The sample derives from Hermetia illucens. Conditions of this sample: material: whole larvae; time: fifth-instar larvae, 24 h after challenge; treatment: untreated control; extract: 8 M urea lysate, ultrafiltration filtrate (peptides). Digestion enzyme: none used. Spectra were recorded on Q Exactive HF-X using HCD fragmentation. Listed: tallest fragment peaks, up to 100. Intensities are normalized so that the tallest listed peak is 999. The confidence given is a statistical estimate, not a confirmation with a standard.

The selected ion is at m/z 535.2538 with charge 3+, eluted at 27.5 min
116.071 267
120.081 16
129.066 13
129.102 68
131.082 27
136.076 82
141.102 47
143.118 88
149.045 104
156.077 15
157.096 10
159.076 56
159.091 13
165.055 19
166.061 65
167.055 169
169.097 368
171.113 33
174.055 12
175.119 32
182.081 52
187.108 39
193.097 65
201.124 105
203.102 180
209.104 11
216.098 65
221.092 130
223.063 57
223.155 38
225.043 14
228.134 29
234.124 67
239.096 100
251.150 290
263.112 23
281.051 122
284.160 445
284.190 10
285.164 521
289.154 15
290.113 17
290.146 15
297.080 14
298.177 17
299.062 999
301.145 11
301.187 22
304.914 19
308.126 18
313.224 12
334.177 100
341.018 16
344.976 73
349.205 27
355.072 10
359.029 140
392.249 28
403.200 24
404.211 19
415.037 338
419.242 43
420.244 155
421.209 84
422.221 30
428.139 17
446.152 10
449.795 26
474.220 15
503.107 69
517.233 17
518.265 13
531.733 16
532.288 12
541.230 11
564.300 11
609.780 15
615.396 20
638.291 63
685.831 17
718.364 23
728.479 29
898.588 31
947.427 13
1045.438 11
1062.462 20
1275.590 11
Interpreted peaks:
* 216.098 = b3
* 638.291 = y11^2
* 159.076 = b2
* 175.119 = y1
* 131.082 = a2
* 718.364 = y5
* 1062.462 = y8
* 685.831 = y12-H2O^2
* 531.733 = y8^2
* 474.220 = y7^2
* 609.780 = y10^2
* 290.146 = y2
* 947.427 = y7
* 159.091 = imm W
* 532.288 = y4
* 1045.438 = y8-NH3
Peptide: TGGIGGVDNDWNKDR
Chance of being right: 90%
Runners-up: nothing close
Modified residues: none
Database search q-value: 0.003
Protein match: Uncharacterized protein (HERILL_LOCUS7870, A0A7R8UQ69)
Taxon: Hermetia illucens